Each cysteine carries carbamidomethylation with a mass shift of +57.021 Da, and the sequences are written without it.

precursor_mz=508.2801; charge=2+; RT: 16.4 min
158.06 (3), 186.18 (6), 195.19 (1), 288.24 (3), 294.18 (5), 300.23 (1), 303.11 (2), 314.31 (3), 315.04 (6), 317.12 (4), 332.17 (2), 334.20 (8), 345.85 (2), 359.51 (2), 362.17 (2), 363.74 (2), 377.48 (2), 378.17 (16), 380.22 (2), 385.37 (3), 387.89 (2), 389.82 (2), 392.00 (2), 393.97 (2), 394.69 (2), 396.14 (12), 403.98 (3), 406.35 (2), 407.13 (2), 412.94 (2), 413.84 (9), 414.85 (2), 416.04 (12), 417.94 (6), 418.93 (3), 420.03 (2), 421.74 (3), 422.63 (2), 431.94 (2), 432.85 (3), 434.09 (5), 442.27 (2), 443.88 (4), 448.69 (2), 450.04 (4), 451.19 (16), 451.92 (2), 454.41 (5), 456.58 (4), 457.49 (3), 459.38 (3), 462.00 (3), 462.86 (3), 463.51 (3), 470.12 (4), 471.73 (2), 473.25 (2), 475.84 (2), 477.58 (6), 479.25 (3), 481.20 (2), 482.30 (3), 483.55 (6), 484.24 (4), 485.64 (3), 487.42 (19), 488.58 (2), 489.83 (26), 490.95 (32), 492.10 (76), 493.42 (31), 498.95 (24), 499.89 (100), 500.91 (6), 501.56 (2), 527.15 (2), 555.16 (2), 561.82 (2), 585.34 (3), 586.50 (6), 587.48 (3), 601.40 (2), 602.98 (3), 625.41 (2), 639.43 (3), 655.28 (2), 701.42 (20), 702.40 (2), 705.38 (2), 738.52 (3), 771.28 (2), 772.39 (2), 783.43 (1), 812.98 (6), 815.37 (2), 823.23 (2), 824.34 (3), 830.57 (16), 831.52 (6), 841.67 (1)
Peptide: NAEDVAKLR
Confidence in the match: firm, 99%
Modifications: none; Molecular formula: C42H74N14O15; Explained intensity: 17%; Bond coverage: 6 of 8; Protein: Small ribosomal subunit protein uS5 (rpsE, P66578); Precursor neutral mass: 1014.546 Da
Fragment assignments: b(2) (186.18), y(2) (288.24), y(7)^2 (416.04), y(8)^2 (451.19), y(4) (487.42), y(4) M+1 (488.58), y(5) (586.50), y(5) M+1 (587.48), y(6) (701.42), y(6) M+1 (702.40), y(7) (830.57), y(7) M+1 (831.52)

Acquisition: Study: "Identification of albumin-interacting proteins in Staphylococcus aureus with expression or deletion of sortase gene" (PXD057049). organism=Staphylococcus aureus. Proteolysis: trypsin. Precursors were fragmented using CID; instrument: LTQ Orbitrap Elite. Low-resolution MS/MS; allow 0.5 m/z on fragment masses.